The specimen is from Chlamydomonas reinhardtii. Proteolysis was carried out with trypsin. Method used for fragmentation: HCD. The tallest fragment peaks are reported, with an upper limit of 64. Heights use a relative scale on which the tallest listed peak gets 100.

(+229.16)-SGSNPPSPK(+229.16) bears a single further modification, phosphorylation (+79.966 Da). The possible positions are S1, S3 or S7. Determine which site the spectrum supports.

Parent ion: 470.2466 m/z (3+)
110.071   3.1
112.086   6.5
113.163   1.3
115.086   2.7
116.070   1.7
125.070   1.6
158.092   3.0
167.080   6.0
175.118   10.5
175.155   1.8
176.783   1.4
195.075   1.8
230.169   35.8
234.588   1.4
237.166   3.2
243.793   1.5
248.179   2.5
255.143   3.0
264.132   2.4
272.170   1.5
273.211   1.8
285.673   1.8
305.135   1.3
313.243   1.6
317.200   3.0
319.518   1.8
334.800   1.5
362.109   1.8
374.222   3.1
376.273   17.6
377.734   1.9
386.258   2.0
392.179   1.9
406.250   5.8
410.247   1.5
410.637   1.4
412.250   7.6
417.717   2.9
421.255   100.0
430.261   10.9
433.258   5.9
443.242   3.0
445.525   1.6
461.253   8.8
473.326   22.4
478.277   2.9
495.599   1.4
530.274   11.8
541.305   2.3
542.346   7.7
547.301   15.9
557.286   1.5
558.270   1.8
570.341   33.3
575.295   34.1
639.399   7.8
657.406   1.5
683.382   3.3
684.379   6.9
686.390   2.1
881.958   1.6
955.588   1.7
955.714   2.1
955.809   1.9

The residue carrying it is S7: (+229.16)-SGSNPPS(+79.97)PK(+229.16). The site that agrees with y5^2 at 417.717, b3 at 461.253 and b4 at 575.295 is S7 and not S3. It is S7, and not S1, that fits b2 at 374.222, b3 at 461.253 and b4 at 575.295.

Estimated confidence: 0.99
Assigned peaks:
| m/z | ion |
|---|---|
| 230.169 | cleaved tag |
| 237.166 | y2^2 |
| 317.200 | b1 |
| 362.109 | internal-PPS(+79.97) |
| 374.222 | b2 |
| 376.273 | y1 |
| 417.717 | y5^2 |
| 433.258 | a3 |
| 443.242 | b3-18 |
| 461.253 | b3 |
| 473.326 | y2 |
| 542.346 | y3-98 |
| 547.301 | a4 |
| 557.286 | b4-18 |
| 558.270 | b4-17 |
| 575.295 | b4 |
| 639.399 | y4-98 |